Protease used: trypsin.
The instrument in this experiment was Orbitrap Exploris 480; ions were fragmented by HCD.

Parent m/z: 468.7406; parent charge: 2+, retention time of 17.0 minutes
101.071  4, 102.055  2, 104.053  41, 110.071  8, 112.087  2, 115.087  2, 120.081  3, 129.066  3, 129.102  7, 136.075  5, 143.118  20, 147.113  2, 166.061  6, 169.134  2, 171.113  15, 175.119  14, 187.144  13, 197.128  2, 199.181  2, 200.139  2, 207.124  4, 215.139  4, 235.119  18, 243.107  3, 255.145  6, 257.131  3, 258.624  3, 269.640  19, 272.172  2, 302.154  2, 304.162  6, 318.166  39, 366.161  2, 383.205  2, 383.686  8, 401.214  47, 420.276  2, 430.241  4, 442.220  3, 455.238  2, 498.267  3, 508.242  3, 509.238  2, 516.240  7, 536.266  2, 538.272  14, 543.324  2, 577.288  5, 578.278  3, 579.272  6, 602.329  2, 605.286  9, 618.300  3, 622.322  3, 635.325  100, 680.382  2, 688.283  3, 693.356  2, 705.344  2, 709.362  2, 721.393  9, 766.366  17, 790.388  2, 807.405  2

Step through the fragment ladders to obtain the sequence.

Neutral precursor mass: 935.467 Da, from m/z 468.7406 at charge 2+.

The y series goes from the C-terminus, and its starting value is water plus a proton (19.018):
y1 175.119: +156.101 = R
y2 304.162: +129.043 = E
y3 401.214: +97.052 = P
y4 538.272: +137.058 = H
y5 635.325: +97.053 = P
y6 766.366: +131.041 = M
Step from the final y ion to the whole peptide (MH+): 170.11 = a mass that would fit A + V, or G + L/I

The b-ion series, read from the N-terminus, with a start of 1.007 (one proton):
b2 171.113: +170.106 = a mass that would fit A + V, or G + L/I
b3 302.154: +131.041 = M
b5 536.266: +234.112 = a mass that would fit A + Y, or F + S, or H + P
Last b -> MH+ - H2O (whole peptide): 382.20 = a stretch of undetermined residues

Partial sequence: <gap 170.106>MPHPER.

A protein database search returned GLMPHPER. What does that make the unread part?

Gap 170.106 -> GL (170.106)
The peptide's calculated mass is 935.465 Da.

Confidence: confident, 99%
Explained peaks: 102.055 is immonium E | 104.053 is immonium M | 110.071 is immonium H | 112.087 is immonium R-NH3 | 143.118 is a2 | 171.113 is b2 | 175.119 is y1 | 207.124 is internal PH-CO | 235.119 is internal PH | 269.640 is y4++ | 302.154 is b3 | 304.162 is y2 | 318.166 is y5++ | 366.161 is internal MPH | 383.205 is y3-H2O | 383.686 is y6++ | 401.214 is y3 | 536.266 is b5 | 538.272 is y4 | 618.300 is y5-NH3 | 635.325 is y5 | 766.366 is y6